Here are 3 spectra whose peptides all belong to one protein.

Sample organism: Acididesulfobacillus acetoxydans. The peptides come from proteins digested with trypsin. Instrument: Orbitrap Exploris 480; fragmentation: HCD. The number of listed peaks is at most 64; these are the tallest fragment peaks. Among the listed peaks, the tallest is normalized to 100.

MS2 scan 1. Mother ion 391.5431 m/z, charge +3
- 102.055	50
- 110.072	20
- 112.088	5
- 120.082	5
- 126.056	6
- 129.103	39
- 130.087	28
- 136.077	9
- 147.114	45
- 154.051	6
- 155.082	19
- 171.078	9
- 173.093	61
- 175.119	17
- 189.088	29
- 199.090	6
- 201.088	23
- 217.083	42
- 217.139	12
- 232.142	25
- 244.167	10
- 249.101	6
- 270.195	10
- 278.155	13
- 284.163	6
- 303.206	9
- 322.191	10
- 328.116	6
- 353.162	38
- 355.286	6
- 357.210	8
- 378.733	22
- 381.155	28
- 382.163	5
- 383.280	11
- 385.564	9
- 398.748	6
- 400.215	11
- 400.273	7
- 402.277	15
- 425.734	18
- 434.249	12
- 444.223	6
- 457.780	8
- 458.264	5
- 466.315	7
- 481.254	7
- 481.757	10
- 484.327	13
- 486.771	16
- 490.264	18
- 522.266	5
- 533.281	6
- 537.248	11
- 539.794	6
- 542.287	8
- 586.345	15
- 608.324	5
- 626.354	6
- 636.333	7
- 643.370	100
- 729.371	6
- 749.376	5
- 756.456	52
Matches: {"AESELGWRPK": "99%"}
Peak labels: y5 643.370, a2 173.093, y6 756.456, imm E 102.055, y1 147.114, y1-18 129.103, y1-17 130.087, b2 201.088, y6^2+ 378.733, y8^2+ 486.771, y4 586.345, y7-18^2+ 434.249, y2 244.167, y5^2+ 322.191, y9-18^2+ 542.287, y3 400.273, imm R-17 112.088

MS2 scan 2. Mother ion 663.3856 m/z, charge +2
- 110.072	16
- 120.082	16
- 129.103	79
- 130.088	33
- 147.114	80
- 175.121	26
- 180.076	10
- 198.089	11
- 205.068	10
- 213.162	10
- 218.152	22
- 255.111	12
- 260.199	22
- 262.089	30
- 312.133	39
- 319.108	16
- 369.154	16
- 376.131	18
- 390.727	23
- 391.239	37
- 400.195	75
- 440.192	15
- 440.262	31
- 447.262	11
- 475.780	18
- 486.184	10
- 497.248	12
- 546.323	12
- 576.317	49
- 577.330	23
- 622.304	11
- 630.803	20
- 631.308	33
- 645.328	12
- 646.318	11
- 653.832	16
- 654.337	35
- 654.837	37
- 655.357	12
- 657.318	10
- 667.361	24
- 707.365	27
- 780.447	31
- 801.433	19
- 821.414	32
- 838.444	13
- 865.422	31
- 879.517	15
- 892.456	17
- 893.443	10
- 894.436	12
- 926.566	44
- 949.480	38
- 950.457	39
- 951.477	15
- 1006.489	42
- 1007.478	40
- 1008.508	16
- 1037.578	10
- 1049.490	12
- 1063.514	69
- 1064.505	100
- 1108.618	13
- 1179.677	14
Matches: {"RAGDPAVLVASAAK": "99%"}
Peak labels: y1 147.114, y1-18 129.103, b4 400.195, y13-18^2+ 576.317, y10 926.566, y1-17 130.088, b8 780.447, b9^2+ 440.262, b7 667.361, b8^2+ 390.727, y2 218.152, b10^2+ 475.780, b9 879.517, b13 1179.677, b12 1108.618, y6 546.323, b5 497.248, y5 447.262, b11 1037.578
Apparently also in the isolation window: GGM(+15.99)GGGANMGQMLK (2+), giving y2 260.199, b3 262.089, b4 319.108, b5 376.131, y3 391.239, y6 707.365, y10 1006.489, y11 1063.514

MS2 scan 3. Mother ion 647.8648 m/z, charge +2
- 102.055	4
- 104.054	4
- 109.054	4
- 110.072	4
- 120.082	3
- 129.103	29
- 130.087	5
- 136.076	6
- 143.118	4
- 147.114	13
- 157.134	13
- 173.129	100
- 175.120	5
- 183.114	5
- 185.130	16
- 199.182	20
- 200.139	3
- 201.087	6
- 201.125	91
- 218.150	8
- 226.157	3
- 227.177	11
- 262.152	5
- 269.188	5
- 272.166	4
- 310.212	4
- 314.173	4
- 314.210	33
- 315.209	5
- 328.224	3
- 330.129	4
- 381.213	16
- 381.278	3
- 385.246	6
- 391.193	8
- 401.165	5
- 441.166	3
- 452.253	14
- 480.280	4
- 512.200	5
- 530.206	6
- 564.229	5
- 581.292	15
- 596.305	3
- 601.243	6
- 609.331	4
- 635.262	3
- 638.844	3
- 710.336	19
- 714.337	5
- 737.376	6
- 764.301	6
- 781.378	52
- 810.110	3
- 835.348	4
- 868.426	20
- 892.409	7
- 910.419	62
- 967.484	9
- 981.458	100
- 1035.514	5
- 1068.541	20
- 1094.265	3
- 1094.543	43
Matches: {"LLTVMQEYGIK": "99%"}
Peak labels: y1-18 129.103, y7 868.426, a2 199.182, y9 1068.541, y1 147.114, b2 227.177, y8 967.484, y6 737.376, imm Y 136.076, b9 1035.514, y1-17 130.087, imm E 102.055, y4 480.280, imm M 104.054, b3-18 310.212, y5 609.331, prec-18^2+ 638.844, b3 328.224
Apparently also in the isolation window: SLLAEAEEAYAK (2+), giving b2 201.125, y2 218.150, b3 314.210, y3 381.213, b4 385.246, y4 452.253, y5 581.292, y6 710.336, y7 781.378, y8 910.419, y9 981.458, y10 1094.543

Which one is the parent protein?
UDP-glucose 4-epimerase (DEACI_2065, A0A8S0W821).

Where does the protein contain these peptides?
LLTVMQEYGIK (99-109), RAGDPAVLVASAAK (281-294), AESELGWRPK (295-304).

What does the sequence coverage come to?
They cover 11% of the protein, 35 of its 332 residues.